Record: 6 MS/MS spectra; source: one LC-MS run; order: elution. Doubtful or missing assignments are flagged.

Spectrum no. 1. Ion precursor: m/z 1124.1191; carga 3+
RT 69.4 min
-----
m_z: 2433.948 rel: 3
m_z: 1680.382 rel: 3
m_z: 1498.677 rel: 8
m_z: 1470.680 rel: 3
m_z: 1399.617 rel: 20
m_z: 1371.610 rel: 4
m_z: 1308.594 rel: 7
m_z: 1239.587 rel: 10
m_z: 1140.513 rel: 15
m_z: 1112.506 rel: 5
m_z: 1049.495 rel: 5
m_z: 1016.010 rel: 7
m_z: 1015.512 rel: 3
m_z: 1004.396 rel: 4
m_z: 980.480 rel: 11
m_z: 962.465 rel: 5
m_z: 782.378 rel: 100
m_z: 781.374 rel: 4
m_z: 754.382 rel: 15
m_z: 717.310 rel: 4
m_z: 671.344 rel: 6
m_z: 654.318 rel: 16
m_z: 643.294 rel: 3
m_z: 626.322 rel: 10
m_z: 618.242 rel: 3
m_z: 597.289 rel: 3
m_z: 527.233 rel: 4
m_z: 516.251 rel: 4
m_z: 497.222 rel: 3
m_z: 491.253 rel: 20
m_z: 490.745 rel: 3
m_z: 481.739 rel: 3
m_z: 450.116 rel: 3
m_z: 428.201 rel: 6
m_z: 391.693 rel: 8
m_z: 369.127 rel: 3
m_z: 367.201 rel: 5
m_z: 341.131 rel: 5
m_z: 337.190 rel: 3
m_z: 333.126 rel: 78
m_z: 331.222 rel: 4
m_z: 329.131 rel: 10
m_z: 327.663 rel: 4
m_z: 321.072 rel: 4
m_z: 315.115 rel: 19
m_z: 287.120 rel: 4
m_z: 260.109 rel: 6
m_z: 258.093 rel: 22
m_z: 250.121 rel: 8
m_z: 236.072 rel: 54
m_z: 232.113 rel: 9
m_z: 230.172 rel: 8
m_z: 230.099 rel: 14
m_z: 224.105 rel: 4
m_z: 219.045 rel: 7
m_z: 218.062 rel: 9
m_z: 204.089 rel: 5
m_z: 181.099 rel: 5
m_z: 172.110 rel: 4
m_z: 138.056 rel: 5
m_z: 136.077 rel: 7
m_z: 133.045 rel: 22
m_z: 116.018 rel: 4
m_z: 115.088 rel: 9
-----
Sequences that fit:
1. (tmt)-TC(cam)YQPTC(cam)VC(cam)VPGC(cam)LSQGC(cam)GSSC(cam)C(cam)EPC(cam)G - 90%
Theoretical neutral mass: 3369.2982 Da; Error: +11.0 ppm; Bond coverage: 11 of 26; Neutral mass: 3369.335 Da
Fragment matches: 236.072 y(2), 333.126 y(3), 331.222 b(1), 491.253 b(2), 654.318 b(3), 782.378 b(4), 980.480 b(6), 1140.513 b(7), 1239.587 b(8), 1399.617 b(9), 1498.677 b(10), 218.062 y(2)-H2O, 315.115 y(3)-H2O, 962.465 b(6)-H2O, 626.322 a(3), 754.382 a(4), 1371.610 a(9), 1470.680 a(10), 230.099 internal PC(cam)-CO, 232.113 internal C(cam)V-CO, 258.093 internal PC(cam), 260.109 internal C(cam)V, 321.072 internal C(cam)C(cam), 428.201 internal PGC(cam)L, 450.116 internal C(cam)C(cam)E, 618.242 internal PTC(cam)VC(cam), 643.294 internal PGC(cam)LSQ, 717.310 internal PTC(cam)VC(cam)V, 133.045 imm(C(cam)), 136.077 imm(Y), 230.172 intact tag

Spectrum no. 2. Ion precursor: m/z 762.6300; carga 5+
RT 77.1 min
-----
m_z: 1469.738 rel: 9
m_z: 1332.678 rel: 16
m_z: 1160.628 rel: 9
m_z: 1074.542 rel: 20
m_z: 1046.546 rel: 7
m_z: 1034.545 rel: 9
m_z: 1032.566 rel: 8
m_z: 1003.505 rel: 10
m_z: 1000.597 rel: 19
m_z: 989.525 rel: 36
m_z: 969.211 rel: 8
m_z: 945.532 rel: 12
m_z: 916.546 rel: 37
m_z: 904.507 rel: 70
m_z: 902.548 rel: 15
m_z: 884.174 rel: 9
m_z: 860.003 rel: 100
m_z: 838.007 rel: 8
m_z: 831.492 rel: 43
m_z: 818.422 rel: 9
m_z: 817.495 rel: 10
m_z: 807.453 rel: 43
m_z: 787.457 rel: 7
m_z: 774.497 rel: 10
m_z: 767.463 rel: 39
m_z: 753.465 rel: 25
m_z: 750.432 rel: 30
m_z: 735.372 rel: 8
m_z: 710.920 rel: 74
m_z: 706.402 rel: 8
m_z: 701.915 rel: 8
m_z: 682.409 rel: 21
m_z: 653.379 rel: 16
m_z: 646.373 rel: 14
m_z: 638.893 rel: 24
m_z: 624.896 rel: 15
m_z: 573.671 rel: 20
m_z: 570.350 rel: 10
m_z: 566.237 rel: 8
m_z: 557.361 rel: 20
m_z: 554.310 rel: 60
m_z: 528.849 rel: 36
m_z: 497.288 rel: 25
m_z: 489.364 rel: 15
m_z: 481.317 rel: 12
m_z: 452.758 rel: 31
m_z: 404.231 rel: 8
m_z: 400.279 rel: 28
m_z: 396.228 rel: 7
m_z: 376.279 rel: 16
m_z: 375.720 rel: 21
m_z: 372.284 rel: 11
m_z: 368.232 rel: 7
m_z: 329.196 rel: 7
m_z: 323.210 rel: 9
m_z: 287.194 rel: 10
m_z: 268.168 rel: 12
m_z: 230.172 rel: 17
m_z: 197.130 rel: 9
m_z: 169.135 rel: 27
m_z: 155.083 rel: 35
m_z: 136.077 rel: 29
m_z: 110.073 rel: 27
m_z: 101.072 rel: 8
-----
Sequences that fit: unknown
Neutral mass: 3808.114 Da

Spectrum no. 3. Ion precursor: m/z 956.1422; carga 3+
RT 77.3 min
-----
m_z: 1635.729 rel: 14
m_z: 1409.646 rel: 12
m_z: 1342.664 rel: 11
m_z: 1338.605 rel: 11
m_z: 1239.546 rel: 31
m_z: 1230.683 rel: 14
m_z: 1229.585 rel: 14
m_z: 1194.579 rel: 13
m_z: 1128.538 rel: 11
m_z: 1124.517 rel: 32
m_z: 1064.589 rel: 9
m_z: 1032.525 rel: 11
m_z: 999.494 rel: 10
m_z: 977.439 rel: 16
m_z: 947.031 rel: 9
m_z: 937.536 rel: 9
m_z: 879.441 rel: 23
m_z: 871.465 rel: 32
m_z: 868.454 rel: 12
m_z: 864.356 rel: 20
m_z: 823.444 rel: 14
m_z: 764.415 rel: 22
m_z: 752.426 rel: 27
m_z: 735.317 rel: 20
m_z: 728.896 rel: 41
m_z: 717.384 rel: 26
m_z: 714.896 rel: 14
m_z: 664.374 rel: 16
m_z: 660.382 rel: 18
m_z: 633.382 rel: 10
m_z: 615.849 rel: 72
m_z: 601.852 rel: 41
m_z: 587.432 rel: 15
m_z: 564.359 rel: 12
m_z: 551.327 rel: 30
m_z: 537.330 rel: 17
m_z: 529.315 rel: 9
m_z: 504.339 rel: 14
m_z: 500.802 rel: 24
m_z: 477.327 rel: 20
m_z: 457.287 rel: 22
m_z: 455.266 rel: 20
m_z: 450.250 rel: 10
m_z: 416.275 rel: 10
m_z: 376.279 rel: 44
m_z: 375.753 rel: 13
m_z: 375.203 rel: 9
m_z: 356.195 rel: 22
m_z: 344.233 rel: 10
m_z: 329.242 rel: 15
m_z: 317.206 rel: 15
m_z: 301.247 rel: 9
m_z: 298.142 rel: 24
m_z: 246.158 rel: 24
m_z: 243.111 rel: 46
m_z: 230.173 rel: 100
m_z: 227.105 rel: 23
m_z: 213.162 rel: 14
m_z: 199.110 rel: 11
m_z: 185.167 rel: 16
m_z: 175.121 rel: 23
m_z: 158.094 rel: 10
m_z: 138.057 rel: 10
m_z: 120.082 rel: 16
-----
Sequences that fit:
1. (tmt)-K(tmt)YYSTEPEAVDFLEC(cam)AEEAR with an M+1 precursor - 90%
Theoretical neutral mass: 2864.3944 Da; Bond coverage: 17 of 19; Neutral mass: 2865.405 Da (M+1 peak)
Fragment matches: 175.121 y(1), 246.158 y(2), 375.203 y(3), 735.317 y(6), 864.356 y(7), 977.439 y(8), 1124.517 y(9), 1239.546 y(10), 1338.605 y(11), 1409.646 y(12), 1635.729 y(14), 587.432 b(1), 375.753 b(2)++, 457.287 b(3)++, 500.802 b(4)++, 551.327 b(5)++, 1230.683 b(6), 615.849 b(6)++, 664.374 b(7)++, 728.896 b(8)++, 764.415 b(9)++, 871.465 b(11)++, 158.094 y(1)-NH3, 199.110 internal EP-CO, 227.105 internal EP, 298.142 internal PEA, 120.082 imm(F), 230.173 intact tag

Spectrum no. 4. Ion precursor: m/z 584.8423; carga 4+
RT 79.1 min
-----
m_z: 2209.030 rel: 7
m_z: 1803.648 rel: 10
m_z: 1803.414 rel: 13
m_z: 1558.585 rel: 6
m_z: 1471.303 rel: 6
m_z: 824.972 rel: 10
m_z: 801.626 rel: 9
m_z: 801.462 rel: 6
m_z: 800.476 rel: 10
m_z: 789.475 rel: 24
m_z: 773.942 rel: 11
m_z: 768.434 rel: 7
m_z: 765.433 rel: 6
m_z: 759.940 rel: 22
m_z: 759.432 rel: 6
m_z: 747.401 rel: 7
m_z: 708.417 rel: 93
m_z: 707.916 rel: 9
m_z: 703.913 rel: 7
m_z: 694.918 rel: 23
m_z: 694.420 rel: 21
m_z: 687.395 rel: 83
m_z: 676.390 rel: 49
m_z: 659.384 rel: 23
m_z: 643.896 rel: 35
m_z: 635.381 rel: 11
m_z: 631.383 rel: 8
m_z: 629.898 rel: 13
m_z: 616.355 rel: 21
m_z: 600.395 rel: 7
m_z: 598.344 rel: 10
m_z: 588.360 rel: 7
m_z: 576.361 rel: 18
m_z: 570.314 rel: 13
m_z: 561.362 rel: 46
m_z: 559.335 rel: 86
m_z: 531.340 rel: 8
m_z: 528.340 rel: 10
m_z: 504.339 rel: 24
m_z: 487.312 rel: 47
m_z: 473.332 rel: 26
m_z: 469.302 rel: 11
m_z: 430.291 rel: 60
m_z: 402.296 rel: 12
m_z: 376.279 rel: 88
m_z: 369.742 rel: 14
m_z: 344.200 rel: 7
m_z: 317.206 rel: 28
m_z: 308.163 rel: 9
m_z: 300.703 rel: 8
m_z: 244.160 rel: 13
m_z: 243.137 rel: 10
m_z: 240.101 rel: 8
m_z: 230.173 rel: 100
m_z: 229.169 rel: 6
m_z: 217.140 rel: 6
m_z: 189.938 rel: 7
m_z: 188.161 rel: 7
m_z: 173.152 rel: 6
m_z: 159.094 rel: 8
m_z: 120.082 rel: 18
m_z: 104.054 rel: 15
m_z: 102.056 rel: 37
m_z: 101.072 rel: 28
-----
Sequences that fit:
1. (tmt)-SIEQLEK(tmt)EMLN(deam)GQK(tmt) with an M+1 precursor - 90%
Theoretical neutral mass: 2334.3073 Da; Bond coverage: 13 of 13; Neutral mass: 2335.340 Da (M+1 peak)
Fragment matches: 376.279 y(1), 504.339 y(2), 561.362 y(3), 676.390 y(4), 789.475 y(5), 703.913 y(8)++, 768.434 y(9)++, 824.972 y(10)++, 317.206 b(1), 430.291 b(2), 559.335 b(3), 687.395 b(4), 800.476 b(5), 643.896 b(7)++, 708.417 b(8)++, 773.942 b(9)++, 487.312 y(2)-NH3, 244.160 y(2)-NH3++, 759.432 y(9)-H2O++, 635.381 b(7)-NH3++, 765.433 b(9)-NH3++, 402.296 a(2), 531.340 a(3), 243.137 internal IE, 598.344 internal EK(tmt)E-H2O, 600.395 internal LEK(tmt), 616.355 internal EK(tmt)E, 747.401 internal EK(tmt)EM, 101.072 imm(Q), 102.056 imm(E), 104.054 imm(M), 230.173 intact tag, 759.940 y(9)-H2O++ 13C

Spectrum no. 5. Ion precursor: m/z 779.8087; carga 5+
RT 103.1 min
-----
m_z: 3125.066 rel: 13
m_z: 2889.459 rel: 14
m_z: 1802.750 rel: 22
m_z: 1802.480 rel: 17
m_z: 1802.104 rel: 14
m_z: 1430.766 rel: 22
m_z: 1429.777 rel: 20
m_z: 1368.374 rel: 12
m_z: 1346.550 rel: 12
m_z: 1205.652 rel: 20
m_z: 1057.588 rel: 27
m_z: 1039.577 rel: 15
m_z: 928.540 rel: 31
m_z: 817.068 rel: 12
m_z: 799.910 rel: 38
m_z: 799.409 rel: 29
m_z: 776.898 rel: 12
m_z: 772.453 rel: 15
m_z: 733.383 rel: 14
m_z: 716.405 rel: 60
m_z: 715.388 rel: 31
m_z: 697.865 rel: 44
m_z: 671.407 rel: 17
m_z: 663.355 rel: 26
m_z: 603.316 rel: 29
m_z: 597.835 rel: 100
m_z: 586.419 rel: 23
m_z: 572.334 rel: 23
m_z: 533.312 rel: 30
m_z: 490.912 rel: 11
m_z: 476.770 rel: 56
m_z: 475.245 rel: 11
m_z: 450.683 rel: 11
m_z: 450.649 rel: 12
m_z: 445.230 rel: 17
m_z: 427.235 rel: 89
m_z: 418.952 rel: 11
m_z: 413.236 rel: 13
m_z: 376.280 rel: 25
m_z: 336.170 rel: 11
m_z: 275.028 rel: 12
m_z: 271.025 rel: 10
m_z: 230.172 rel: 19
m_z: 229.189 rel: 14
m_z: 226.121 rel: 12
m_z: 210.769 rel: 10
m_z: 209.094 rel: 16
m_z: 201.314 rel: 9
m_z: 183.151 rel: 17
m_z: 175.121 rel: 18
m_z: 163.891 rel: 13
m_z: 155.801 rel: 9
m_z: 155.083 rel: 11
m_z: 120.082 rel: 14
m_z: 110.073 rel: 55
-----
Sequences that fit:
1. (tmt)-GMNALHVLEMSANPLENNGIEPGAFEGVTVFHIR with an M+2 precursor - 80%
2. (tmt)-GMNALHVLEMSANPLENN(deam)GIEPGAFEGVTVFHIR with an M+1 precursor - 5%
The 1 Da shift has two readings: isotope or deamidation.
Neutral mass: 3894.007 Da (M+2 peak)
Fragment matches, taking the likeliest candidate: 175.121 y(1), 572.334 y(4), 671.407 y(5), 772.453 y(6), 928.540 y(8), 1057.588 y(9), 1429.777 y(13), 715.388 y(13)++, 603.316 b(4), 716.405 b(5), 427.235 b(6)++, 476.770 b(7)++, 533.312 b(8)++, 597.835 b(9)++, 663.355 b(10)++, 799.409 b(13)++, 1039.577 y(9)-H2O, 697.865 b(11)-H2O++, 733.383 b(12)-H2O++, 155.083 internal PG, 226.121 internal PGA, 110.073 imm(H), 120.082 imm(F), 230.172 intact tag, 799.910 b(13)++ 13C

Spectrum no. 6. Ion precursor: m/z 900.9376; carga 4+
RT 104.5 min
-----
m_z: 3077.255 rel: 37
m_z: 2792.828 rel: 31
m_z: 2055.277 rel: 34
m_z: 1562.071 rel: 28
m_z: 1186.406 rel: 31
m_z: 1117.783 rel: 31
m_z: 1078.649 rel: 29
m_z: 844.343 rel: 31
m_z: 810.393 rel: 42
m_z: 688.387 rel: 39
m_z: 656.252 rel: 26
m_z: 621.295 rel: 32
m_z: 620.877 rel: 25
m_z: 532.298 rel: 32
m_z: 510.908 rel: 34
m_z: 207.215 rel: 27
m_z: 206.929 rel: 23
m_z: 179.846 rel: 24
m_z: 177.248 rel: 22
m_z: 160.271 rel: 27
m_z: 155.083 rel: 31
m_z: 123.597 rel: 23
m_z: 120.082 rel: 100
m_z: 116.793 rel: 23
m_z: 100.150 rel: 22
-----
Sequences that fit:
1. (tmt)-ASSGVGLGFGAGGC(cam)PSYGFGGPGFGGPGFGGPGFGYR with an M+2 precursor - 60%
Neutral mass: 3599.721 Da (M+2 peak)
Fragment matches: 810.393 y(8), 532.298 b(4), 688.387 b(6), 120.082 imm(F)

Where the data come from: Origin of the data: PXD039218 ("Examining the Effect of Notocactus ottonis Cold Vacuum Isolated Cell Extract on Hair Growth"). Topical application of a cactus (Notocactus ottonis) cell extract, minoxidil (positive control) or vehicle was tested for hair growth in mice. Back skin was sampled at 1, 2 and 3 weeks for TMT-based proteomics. Skin proteins extracted, FASP trypsin digestion, TMT 10-plex labelling, basic pH reversed-phase stage-tip fractionation into 12 fractions, LC-MS/MS on Q Exactive. Sample details: organism: Mus musculus; material: skin; treatment: vehicle (propylene glycol, ethanol, water); time: 1 week; fraction: 4. Enzyme: trypsin. For these measurements the instrument was Q Exactive and fragmentation was done by HCD.